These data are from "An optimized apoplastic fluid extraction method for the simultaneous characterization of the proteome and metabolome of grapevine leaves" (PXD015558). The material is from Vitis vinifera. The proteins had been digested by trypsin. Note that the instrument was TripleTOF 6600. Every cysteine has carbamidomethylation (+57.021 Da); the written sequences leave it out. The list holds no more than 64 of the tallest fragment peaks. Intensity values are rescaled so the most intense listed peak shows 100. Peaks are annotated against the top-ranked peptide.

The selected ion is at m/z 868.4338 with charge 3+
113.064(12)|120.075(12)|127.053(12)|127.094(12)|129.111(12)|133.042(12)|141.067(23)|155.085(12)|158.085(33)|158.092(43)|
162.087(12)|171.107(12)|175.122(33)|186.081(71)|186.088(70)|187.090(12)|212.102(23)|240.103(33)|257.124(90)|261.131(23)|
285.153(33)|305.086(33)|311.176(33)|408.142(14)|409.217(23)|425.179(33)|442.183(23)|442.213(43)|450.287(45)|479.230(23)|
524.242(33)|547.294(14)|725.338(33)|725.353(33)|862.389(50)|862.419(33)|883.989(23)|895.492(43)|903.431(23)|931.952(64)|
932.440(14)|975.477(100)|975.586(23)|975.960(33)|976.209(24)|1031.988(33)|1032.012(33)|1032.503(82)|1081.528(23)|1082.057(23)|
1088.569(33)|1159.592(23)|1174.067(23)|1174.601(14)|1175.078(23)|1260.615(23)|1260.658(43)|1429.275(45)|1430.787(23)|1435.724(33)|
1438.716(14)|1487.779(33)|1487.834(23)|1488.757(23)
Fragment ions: 175.122 (y1 +R); 450.287 (y3 +KF); 725.338 (y5 +CD); 862.389 (y6 +H); 975.477 (y7 +L); 1088.569 (y8 +I); 1159.592 (y9 +A); 1260.658 (y10 +T); 1430.787 (y12 +GL); 1487.779 (y13 +G); 903.431 (y16(2+) +CSA); 931.952 (y17(2+) +G); 1032.012 (y19(2+) +LS); 1081.528 (y20(2+) +V); 1174.067 (y22(2+) +NA); 186.088 (b2 +NA); 257.124 (b3 +A); 442.213 (b5 +NA); 547.294 (y4-18); 479.230 (y7-18(2+)); 240.103 (b3-17); 425.179 (b5-17); 524.242 (b6-17); 158.092 (a2); 862.419 (p-18(3+)); 285.153 (NAV internal); 305.086 (SGC internal); 129.111 (imm. R); 133.042 (imm. C(cam)); 187.090 (b2 isotope); 932.440 (y17(2+) isotope)
Rank 1: NAANAVLSGCSAGGLTAILHCDKFR, 99%
Molecular formula: C109H179N35O35S2
Calculated monoisotopic mass: 2602.2744 Da
Explained intensity: 56%
Order not fixed by the main ion series: N1-A2, N4-A5, L7-S8, C10-A12, G14-L15, C21-D22, K23-F24